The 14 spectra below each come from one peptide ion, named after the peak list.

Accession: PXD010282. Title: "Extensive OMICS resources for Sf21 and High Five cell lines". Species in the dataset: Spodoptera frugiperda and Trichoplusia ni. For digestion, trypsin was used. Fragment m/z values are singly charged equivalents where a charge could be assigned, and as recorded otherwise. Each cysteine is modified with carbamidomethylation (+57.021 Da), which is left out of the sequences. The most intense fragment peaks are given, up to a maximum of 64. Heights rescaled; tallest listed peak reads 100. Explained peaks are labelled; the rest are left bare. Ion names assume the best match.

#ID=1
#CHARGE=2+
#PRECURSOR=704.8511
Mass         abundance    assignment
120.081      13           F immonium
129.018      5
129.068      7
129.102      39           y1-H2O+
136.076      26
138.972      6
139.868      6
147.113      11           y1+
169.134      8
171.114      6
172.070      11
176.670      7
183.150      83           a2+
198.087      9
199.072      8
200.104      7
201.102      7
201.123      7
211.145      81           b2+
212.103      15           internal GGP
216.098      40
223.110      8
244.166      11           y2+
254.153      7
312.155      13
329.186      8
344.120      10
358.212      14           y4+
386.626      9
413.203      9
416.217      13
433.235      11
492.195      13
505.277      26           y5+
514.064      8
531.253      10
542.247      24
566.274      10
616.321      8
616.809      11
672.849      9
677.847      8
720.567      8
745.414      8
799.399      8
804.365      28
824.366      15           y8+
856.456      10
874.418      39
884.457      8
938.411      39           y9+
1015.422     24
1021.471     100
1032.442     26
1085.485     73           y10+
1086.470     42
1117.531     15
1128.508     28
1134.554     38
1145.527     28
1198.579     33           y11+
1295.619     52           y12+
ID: IPIFNGM[Oxidation]DFGGPK
Confidence: 99%
Bonds covered: 9 of 12

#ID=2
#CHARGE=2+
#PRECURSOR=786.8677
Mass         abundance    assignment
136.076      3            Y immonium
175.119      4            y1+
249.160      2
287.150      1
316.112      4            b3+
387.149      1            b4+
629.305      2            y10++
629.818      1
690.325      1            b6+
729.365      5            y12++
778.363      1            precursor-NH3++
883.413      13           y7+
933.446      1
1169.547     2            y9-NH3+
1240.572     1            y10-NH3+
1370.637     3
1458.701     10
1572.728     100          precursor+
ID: DAEAFRPYGPMYR
Confidence: 90%
Bonds covered: 5 of 12

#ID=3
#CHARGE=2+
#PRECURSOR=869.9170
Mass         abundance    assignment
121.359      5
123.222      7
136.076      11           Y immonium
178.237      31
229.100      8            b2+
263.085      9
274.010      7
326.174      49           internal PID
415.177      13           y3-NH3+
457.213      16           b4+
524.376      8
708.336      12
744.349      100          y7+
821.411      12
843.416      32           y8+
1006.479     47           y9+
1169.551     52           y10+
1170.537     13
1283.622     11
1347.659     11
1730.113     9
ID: MPIDLYYVPGSAPCR
Confidence: 90%
Bonds covered: 6 of 14

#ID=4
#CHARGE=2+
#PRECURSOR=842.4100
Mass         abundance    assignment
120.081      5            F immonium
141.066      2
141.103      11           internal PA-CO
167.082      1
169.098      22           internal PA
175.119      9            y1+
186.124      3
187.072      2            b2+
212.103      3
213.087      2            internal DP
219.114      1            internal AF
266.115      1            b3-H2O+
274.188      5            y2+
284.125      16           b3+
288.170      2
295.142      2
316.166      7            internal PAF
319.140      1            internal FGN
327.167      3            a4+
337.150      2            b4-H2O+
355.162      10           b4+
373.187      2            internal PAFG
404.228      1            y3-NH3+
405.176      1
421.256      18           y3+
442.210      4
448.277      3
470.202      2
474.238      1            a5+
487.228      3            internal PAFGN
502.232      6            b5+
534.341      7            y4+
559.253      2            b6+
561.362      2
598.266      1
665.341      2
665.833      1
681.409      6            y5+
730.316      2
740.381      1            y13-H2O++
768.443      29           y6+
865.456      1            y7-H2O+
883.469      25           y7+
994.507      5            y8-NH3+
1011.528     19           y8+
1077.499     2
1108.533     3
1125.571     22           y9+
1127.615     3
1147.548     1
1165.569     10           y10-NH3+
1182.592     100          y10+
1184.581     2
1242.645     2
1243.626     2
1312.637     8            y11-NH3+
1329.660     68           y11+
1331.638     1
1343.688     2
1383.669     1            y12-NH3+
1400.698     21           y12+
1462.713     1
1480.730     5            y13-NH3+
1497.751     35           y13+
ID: ADPAFGNQDSFIFVR
Confidence: 99%
Bonds covered: 13 of 14

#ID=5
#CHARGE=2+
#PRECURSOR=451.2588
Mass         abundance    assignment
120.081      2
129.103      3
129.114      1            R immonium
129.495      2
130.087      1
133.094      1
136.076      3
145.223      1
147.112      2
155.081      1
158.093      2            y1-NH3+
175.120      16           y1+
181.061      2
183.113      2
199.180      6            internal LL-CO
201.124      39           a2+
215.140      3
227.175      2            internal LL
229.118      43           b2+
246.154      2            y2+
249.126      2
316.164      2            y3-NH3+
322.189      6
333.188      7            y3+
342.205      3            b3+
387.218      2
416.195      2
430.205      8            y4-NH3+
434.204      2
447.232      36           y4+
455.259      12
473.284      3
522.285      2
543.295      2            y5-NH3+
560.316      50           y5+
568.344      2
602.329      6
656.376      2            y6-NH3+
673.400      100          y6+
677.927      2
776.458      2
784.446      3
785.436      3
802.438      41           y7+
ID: VELLNSAR
Confidence: 99%
Bonds covered: 7 of 7

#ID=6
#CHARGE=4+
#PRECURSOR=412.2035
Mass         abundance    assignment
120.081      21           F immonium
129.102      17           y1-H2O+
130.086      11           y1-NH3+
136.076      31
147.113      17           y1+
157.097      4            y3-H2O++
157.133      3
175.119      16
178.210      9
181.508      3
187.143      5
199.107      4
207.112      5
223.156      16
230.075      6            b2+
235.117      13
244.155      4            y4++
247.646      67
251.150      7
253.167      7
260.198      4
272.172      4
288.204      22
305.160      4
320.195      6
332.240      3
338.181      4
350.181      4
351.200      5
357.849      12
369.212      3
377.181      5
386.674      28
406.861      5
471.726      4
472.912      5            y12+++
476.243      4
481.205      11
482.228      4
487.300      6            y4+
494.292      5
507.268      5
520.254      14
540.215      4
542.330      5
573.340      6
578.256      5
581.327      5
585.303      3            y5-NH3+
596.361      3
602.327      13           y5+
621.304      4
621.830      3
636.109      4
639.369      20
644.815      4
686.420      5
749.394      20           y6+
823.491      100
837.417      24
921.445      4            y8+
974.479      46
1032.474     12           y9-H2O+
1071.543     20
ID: DNLRPEGDFDRPSK
Confidence: 90%
Bonds covered: 6 of 13

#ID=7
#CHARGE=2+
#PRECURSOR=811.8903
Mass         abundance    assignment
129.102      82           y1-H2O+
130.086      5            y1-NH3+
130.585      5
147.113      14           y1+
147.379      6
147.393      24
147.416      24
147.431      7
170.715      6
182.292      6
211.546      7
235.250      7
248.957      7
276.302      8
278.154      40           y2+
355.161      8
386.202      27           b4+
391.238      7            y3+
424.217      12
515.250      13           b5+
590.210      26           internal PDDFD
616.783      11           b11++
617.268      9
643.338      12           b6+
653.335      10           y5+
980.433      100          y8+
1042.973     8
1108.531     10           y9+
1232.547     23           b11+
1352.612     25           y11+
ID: AAKDEKPDDFDIMK
Confidence: 99%
Bonds covered: 8 of 13

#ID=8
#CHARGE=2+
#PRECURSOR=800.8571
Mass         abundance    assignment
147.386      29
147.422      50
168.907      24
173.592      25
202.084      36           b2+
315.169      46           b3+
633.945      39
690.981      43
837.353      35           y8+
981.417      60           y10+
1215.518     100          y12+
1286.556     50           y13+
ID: NSLASFGSGNTTDSDK
Confidence: 90%
Bonds covered: 5 of 15

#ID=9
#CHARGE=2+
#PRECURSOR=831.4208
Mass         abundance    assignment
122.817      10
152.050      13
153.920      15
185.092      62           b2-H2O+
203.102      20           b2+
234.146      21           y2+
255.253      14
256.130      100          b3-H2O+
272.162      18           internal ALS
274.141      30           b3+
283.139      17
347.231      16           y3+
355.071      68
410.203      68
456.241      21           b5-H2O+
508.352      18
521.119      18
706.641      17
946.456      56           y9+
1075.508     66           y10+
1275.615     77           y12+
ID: TTALSLEDGGQNQISK
Confidence: 90%
Bonds covered: 7 of 15

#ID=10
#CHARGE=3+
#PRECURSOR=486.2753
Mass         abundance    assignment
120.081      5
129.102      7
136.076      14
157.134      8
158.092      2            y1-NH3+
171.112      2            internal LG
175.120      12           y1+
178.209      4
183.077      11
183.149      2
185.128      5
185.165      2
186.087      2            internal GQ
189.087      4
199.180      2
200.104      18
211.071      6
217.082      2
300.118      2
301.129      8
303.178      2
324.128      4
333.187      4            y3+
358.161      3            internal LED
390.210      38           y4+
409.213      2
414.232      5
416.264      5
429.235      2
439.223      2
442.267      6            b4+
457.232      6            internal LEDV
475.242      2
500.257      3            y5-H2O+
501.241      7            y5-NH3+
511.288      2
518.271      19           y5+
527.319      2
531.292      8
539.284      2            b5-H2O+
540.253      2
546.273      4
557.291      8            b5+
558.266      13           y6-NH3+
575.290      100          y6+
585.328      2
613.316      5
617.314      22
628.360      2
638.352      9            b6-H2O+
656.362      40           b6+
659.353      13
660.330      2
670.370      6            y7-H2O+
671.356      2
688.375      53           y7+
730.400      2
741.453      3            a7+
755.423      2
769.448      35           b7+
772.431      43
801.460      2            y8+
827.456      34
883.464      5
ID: AKLEDVILGQGSAR
Confidence: 98%
Bonds covered: 9 of 13

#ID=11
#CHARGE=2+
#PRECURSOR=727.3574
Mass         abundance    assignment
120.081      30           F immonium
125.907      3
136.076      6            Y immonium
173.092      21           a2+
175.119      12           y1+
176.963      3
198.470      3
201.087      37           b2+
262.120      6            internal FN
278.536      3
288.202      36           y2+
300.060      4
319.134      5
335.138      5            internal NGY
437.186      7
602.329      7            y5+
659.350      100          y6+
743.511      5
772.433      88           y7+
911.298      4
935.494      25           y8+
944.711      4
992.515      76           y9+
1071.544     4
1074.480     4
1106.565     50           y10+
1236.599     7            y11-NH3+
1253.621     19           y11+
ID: AEFNGYLGAQDLR
Confidence: 99%
Bonds covered: 9 of 12

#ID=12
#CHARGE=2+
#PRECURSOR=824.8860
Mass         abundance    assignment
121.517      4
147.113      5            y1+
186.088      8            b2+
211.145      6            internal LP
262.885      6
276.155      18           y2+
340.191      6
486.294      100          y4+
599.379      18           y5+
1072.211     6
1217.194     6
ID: GQESM[Oxidation]NSNWLPLEK
Confidence: 90%
Bonds covered: 5 of 13

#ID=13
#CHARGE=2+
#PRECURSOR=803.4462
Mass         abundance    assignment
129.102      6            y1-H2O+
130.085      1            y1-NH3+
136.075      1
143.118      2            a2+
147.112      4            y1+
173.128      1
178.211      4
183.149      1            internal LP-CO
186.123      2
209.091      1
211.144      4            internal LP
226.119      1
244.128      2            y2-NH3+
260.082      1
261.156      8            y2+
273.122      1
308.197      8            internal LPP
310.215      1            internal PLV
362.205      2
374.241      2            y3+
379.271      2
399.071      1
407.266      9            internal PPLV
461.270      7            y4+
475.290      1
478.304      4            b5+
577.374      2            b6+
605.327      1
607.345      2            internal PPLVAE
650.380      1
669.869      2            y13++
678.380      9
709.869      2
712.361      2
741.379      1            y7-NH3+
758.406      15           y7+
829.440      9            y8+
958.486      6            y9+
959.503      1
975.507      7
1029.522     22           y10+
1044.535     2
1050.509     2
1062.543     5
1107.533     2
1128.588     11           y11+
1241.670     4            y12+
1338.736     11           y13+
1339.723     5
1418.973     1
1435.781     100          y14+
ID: GLPPLVAEAPAESLNK
Confidence: 99%
Bonds covered: 12 of 15

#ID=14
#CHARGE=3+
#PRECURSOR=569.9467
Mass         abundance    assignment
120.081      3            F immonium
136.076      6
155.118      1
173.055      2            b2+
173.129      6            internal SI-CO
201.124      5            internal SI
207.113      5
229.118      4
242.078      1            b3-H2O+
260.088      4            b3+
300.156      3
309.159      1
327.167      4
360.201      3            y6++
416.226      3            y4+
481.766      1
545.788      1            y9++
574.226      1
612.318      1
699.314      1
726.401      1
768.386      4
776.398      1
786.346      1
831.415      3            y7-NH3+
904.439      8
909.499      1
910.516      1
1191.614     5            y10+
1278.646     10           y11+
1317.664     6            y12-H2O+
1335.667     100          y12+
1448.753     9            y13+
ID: GDSIGSTEIEFRPGSR
Confidence: 99%
Bonds covered: 8 of 15